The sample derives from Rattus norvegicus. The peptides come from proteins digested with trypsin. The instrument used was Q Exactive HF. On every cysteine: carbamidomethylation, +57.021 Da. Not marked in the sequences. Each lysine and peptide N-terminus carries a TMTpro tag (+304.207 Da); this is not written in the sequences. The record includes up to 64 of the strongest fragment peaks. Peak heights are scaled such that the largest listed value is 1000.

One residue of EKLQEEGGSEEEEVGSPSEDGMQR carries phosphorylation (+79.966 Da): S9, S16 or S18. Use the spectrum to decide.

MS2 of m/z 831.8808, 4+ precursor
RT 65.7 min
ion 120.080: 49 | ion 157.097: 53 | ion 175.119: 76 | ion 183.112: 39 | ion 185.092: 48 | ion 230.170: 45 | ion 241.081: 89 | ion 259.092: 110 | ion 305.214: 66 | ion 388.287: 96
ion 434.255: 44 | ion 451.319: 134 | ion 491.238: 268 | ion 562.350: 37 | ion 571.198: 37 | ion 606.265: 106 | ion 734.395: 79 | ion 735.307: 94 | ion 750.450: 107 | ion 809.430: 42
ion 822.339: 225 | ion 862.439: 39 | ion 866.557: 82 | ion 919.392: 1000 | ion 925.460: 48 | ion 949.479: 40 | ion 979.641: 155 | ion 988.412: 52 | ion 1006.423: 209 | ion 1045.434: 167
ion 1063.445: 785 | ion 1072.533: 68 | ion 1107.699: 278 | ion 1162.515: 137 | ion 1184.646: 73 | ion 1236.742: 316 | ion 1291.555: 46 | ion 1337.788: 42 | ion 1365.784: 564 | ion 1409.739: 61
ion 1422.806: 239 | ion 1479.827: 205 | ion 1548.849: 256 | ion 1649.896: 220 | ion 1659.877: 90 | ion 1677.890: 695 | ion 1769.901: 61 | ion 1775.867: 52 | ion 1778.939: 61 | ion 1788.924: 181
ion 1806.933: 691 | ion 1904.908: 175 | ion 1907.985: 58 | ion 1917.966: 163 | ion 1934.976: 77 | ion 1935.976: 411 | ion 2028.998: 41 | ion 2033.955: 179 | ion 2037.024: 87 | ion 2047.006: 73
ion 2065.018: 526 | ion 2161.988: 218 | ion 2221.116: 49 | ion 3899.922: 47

The modification resides on S9; written in full, EKLQEEGGS(ph)EEEEVGSPSEDGMQR. A fit to y9 at 1006.423, y10 at 1063.445 and b12 at 2033.955 is obtained with S9 and not with S16. y7 at 822.339, y8 at 919.392 and y10 at 1063.445 will fit S9 but will not fit S18.

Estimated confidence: 99%
Fragment matches:
ion	m/z
int. VG	157.097
y1	175.119
int. SP	185.092
int. EE-H2O	241.081
int. EE	259.092
whole tag	305.214
b1	434.255
y4	491.238
y5	606.265
y6	735.307
y7	822.339
b2	866.557
y8	919.392
b3	979.641
y9-H2O	988.412
y9	1006.423
y10-H2O	1045.434
y10	1063.445
b4	1107.699
y11	1162.515
b5	1236.742
y12	1291.555
a6	1337.788
b6	1365.784
b7	1422.806
b8	1479.827
b9-H3PO4	1548.849
b10-H3PO4	1677.890
b10	1775.867
b11-H3PO4	1806.933
b11	1904.908
b12-H3PO4	1935.976
b12	2033.955
b13-H3PO4	2065.018
b15-H3PO4	2221.116